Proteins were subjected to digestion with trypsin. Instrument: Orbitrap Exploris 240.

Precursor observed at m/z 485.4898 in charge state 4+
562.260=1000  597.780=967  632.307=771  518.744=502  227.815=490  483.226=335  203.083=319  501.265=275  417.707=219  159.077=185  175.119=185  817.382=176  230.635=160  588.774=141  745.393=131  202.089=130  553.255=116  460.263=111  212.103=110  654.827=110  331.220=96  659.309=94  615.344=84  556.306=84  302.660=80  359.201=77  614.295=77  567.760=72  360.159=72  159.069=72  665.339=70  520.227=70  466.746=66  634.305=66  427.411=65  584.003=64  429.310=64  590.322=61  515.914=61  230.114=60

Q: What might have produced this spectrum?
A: SGKIDMIASAMSATDERR - 98%

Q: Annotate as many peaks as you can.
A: {"175.119": "y1", "331.220": "y2", "460.263": "y3", "230.635": "y3²⁺", "417.707": "y7²⁺", "483.226": "y8²⁺", "518.744": "y9²⁺", "562.260": "y10²⁺", "597.780": "y11²⁺", "501.265": "b5", "632.307": "b6", "745.393": "b7", "659.309": "y5-NH3", "817.382": "y7-NH3", "553.255": "y10-H2O²⁺", "588.774": "y11-H2O²⁺", "614.295": "b6-H2O", "159.077": "int AS", "203.083": "int AM", "212.103": "int ASA-H2O", "230.114": "int ASA", "360.159": "int IDM"}

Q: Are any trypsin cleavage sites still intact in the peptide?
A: 2, after K3 and R17.

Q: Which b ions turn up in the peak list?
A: b5, b6 and b7.

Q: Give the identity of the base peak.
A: The peak at m/z 562.260 is assigned to y10²⁺, which represents the last 10 residues (SAMSATDERR), charge 2+.